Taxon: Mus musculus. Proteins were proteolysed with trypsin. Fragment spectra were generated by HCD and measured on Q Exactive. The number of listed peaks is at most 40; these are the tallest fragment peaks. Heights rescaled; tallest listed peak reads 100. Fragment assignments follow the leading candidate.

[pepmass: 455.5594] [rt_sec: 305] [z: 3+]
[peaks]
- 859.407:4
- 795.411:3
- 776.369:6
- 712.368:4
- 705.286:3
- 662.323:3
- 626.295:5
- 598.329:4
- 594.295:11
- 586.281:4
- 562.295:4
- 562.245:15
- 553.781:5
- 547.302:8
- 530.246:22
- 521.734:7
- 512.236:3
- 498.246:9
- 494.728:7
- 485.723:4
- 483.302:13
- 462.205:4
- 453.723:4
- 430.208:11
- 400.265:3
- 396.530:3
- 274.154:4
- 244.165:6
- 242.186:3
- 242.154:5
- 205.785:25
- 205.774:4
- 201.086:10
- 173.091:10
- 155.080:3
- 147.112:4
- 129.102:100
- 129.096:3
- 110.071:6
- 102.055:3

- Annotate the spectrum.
  147.11 y1; 244.17 y2; 400.27 y3; 547.30 y4; 274.15 y4++; 662.32 y5; 776.37 y6; 462.21 y7++; 562.25 y9++; 626.30 y10++; 242.19 b2; 129.10 y1-H2O; 483.30 y4-CH4SO; 242.15 y4-CH4SO++; 598.33 y5-CH4SO; 712.37 y6-CH4SO; 859.41 y7-CH4SO; 430.21 y7-CH4SO++; 530.25 y9-CH4SO++; 594.30 y10-CH4SO++; 102.06 immonium E

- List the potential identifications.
  LKAEM(ox)NDM(ox)RPK (0.99)

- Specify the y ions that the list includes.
  y1, y2, y3, y4, y5, y6, y7, y9 and y10.

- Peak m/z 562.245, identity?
  At m/z 562.245: y9++, corresponding to the last 9 residues (AEMNDMRPK), charge 2+.